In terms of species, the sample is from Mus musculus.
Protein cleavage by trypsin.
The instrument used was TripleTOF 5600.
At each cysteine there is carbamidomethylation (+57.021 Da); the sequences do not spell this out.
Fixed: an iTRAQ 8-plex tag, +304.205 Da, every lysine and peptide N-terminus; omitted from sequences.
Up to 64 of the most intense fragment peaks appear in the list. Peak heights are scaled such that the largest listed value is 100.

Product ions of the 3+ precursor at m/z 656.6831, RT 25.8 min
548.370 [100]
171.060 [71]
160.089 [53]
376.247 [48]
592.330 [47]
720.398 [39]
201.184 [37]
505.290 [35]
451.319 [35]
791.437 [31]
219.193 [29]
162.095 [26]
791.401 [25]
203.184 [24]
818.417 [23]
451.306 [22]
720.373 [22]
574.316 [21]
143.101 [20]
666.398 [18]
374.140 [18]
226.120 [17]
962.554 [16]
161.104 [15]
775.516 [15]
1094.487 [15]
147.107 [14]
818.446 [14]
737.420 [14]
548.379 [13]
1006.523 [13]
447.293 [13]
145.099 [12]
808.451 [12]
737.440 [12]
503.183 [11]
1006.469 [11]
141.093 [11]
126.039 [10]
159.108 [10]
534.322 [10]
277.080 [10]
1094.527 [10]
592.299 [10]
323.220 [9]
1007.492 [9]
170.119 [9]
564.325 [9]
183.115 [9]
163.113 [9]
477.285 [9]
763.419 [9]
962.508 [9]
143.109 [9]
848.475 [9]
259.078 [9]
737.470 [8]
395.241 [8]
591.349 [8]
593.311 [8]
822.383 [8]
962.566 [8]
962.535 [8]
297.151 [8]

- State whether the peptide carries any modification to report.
  Yes, namely oxidation on M6.

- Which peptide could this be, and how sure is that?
  AESPEM[Oxidation]EVNLPK [confident, 99%]

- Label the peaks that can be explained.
  y(1) 451.319; y(2) 548.370; b(1) 376.247; b(2) 505.290; b(3) 592.330; b(5) 818.417; b(7) 1094.487; b(3)-H2O 574.316; a(3) 564.325; internal PEM[Oxidation] 374.140

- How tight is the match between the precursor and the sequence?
  The deviation from the calculated m/z of 656.6904 is -11.2 ppm.

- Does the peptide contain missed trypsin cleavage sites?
  Zero missed sites.

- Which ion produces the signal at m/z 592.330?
  m/z 592.330, ion b(3), the first 3 residues (AES), charge 1+.